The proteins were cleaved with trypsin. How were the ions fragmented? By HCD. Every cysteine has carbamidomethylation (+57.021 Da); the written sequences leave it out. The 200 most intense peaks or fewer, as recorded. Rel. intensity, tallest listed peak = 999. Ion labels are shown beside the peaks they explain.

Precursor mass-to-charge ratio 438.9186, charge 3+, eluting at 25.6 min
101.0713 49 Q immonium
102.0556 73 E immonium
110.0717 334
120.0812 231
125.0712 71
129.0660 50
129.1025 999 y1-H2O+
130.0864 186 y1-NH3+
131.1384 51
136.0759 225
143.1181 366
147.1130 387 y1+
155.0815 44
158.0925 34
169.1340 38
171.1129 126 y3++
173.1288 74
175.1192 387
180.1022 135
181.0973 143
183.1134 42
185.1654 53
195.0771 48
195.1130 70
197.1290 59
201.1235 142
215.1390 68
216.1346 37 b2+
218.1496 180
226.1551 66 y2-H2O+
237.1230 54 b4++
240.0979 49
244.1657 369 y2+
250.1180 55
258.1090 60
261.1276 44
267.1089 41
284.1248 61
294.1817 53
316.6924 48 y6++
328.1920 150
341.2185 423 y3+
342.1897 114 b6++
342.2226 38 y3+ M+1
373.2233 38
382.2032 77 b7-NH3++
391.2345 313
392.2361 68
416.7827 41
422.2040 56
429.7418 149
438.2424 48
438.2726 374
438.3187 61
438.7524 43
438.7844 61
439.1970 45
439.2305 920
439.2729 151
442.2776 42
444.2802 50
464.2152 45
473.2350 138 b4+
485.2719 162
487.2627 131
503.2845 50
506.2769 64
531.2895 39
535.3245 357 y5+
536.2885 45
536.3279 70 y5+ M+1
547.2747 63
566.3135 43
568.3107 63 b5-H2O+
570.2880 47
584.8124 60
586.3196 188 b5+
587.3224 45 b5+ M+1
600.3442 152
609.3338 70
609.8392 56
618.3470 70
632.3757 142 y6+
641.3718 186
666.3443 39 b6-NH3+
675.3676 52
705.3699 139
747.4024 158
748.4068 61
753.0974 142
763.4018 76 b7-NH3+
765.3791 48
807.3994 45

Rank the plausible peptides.
SKQELPPPPPPK
Reliability: 99%
Lower-ranked matches: -

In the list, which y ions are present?
y1, y2, y3, y5 and y6.